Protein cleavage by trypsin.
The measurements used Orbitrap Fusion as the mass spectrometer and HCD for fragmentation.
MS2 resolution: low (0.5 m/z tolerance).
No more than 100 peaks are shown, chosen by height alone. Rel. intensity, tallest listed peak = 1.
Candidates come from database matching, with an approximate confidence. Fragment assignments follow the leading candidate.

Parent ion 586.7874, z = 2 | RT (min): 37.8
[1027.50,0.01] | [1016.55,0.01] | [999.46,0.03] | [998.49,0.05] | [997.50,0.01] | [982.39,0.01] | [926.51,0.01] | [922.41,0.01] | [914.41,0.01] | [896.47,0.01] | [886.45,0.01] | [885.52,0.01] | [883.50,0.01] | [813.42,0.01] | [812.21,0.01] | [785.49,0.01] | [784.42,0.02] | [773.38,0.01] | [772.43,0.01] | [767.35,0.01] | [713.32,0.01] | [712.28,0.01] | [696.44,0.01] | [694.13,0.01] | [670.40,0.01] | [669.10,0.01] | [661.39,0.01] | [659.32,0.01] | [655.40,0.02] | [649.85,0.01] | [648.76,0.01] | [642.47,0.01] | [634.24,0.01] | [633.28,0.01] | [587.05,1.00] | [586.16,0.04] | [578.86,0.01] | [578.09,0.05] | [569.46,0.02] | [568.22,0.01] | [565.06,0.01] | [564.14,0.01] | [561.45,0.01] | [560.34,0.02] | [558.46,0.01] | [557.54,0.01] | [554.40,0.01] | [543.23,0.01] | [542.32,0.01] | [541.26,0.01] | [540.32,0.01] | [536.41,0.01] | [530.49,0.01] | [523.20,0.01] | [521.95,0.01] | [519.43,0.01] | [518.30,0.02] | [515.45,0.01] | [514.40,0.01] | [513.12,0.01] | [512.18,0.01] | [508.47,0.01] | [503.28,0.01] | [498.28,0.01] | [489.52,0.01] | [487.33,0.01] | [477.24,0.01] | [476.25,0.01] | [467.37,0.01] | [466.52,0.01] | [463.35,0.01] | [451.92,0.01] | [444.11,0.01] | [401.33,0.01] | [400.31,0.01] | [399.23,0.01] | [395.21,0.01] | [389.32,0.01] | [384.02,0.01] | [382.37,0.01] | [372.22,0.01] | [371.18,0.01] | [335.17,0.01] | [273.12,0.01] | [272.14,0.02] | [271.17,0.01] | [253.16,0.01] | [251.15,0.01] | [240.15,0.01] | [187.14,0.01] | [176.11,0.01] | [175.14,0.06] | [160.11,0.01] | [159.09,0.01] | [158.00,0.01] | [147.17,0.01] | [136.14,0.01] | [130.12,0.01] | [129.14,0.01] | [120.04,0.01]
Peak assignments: 175.14 [y1 +R] | 389.32 [y3 +VD] | 518.30 [y4 +E] | 633.28 [y5 +D] | 395.21 [y6++ +R] | 451.92 [y7++ +L] | 271.17 [b2 +(fo)-NQ] | 540.32 [b4 +LR] | 655.40 [b5 +D] | 784.42 [b6 +E] | 883.50 [b7 +V] | 998.49 [b8 +D] | 272.14 [y2-H2O] | 772.43 [y6-NH3] | 885.52 [y7-NH3] | 253.16 [b2-H2O] | 767.35 [b6-NH3] | 578.09 [p-H2O++] | 519.43 [y4 isotope] | 634.24 [y5 isotope] | 773.38 [y6-NH3 isotope] | 785.49 [b6 isotope] | 886.45 [y7-NH3 isotope] | 999.46 [b8 isotope]
Potential peptides:
* (fo)-NQLRDEVDR (prob. 0.85)
Mods: formylation on the N-terminus
Molecular formula: C46H77N17O19
Calculated monoisotopic mass: 1171.5582 Da
Cleavages seen: 7 of 8
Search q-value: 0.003
Stretches of unproven order: N1-Q2